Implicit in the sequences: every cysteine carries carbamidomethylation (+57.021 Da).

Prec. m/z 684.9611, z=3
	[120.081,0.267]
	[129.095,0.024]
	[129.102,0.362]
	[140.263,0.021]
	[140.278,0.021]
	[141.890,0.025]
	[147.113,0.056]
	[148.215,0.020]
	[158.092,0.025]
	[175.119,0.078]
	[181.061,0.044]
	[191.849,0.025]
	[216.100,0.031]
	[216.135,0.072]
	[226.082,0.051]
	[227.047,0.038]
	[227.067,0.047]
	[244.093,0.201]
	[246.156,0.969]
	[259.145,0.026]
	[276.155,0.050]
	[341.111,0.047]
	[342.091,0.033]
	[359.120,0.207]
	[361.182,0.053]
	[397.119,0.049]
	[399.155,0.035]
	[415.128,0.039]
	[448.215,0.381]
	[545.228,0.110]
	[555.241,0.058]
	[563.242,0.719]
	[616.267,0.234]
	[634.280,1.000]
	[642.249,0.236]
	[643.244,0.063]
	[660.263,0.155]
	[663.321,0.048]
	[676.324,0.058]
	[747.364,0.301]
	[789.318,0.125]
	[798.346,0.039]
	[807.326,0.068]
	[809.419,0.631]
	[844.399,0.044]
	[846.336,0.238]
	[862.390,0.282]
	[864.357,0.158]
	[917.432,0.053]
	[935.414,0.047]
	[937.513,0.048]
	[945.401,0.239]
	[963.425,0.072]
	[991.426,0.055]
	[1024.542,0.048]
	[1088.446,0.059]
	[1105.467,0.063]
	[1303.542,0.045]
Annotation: y(1) = 175.119; y(2) = 246.156; y(3) = 361.182; y(4) = 448.215; y(5) = 563.242; y(6) = 634.280; y(7) = 747.364; y(8) = 862.390; y(9) = 991.426; y(10) = 1105.467; y(1)-NH3 = 158.092; y(4)-NH3++ = 216.100; y(5)-H2O = 545.228; y(6)-H2O = 616.267; y(10)-NH3 = 1088.446; internal NE-H2O = 226.082; internal NE = 244.093; internal NED-H2O = 341.111; internal NED = 359.120; Imm-F = 120.081
Peptide matches:
#1 [Acetyl]-DRSEDFGVNEDLADSDAR - firm, 99%
Modifications: acetylation on the N-terminus; Error: -2.6 ppm; Matched intensity: 60%; Bonds covered: 10 of 17; From protein: Annexin A1 (ANXA1, P04083); Protein positions: 187-204

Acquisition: Organism(s): Homo sapiens. The technique used to fragment the peptides was HCD.